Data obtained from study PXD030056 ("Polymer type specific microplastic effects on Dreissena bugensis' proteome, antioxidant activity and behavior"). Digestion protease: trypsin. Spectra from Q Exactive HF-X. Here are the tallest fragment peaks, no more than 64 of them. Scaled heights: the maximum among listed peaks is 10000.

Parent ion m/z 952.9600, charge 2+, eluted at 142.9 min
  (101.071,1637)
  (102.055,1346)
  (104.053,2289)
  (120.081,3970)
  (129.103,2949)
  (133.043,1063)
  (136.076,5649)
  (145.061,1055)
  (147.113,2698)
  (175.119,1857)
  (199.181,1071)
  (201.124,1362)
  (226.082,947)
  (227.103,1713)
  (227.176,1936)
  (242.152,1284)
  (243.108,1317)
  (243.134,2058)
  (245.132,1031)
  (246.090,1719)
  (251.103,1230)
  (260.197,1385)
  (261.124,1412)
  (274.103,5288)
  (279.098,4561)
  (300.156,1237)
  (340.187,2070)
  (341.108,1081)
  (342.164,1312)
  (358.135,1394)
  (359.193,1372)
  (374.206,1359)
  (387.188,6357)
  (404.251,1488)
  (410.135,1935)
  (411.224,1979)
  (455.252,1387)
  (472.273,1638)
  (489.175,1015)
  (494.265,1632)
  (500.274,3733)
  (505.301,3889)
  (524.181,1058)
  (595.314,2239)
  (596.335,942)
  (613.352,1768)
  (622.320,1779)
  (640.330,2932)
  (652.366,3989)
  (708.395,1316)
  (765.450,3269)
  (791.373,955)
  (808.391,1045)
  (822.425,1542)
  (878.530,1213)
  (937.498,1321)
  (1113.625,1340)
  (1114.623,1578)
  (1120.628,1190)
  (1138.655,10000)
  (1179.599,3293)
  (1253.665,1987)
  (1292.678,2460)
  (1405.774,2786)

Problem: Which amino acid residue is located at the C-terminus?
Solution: Lysine, i.e. K.

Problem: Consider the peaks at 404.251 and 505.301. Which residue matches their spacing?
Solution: The residue mass of threonine (T) is 101.048, which matches the gap of 101.050.

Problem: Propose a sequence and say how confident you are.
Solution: YDMNQDPYLLFTGSLK (99%)

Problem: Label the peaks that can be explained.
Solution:
  101.071 imm. Q
  104.053 imm. M
  120.081 imm. F
  129.103 y1-H2O
  136.076 imm. Y
  147.113 y1
  251.103 a2
  260.197 y2
  279.098 b2
  358.135 NQD internal
  359.193 TGSL internal
  374.206 PYL internal
  404.251 y4
  410.135 b3
  489.175 DMNQ internal
  505.301 y5
  524.181 b4
  652.366 y6
  765.450 y7
  878.530 y8
  1120.628 y10-H2O
  1138.655 y10
  1253.665 y11

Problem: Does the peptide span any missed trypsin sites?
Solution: None present.

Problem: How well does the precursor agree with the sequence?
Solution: The error is +1.5 ppm, given a calculated m/z of 952.9586.